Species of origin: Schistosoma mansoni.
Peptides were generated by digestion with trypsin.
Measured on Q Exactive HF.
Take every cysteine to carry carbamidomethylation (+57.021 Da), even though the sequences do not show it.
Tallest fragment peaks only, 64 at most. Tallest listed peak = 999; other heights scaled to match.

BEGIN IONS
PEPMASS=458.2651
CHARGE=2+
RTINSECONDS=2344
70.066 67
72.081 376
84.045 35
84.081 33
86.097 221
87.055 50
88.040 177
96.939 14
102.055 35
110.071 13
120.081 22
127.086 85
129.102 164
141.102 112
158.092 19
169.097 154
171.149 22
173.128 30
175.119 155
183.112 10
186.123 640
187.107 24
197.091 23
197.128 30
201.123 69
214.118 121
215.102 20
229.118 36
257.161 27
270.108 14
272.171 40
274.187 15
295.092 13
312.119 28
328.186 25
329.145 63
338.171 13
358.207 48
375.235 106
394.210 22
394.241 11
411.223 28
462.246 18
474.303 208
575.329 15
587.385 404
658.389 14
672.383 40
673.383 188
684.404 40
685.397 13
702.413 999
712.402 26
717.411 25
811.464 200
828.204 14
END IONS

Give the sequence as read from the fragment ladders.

Neutral precursor mass: 914.516 Da, from m/z 458.2651 at charge 2+.

y series, C-terminal end first, starting from the mass of water plus a proton (19.018):
y1 175.119: +156.101 = R
y2 274.187: +99.068 = V
y3 375.235: +101.048 = T
y4 474.303: +99.068 = V
y5 587.385: +113.082 = L/I
y6 702.413: +115.028 = D
Step from the last y ion to MH+: 213.11 = a gap consistent with G + R, or N + V

b ladder (N-terminus first), start = proton (1.007):
b2 214.118: +213.111 = a gap consistent with G + R, or N + V
b3 329.145: +115.027 = D

These steps get as far as (213.111 Da)DLVTVR, leaving the gaps open. L stands for leucine or isoleucine, which have the same mass.

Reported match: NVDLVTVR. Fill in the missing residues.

213.111 = NV (calculated 213.111)
Whole peptide: calculated 914.519 Da, measured 914.516.

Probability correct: 99%
Peaks accounted for:
- imm(V), 72.081
- imm(L/I), 86.097
- a1, 87.055
- imm(D), 88.040
- y1-NH3, 158.092
- int(VT-CO), 173.128
- y1, 175.119
- int(VT-H2O), 183.112
- a2, 186.123
- int(VD-CO), 187.107
- b2-NH3, 197.091
- int(VT), 201.123
- b2, 214.118
- int(VD), 215.102
- int(DL), 229.118
- y2-NH3, 257.161
- y2, 274.187
- b3-NH3, 312.119
- int(VDL), 328.186
- b3, 329.145
- y3-NH3, 358.207
- y3, 375.235
- y4, 474.303
- y5, 587.385
- y6-H2O, 684.404
- y6, 702.413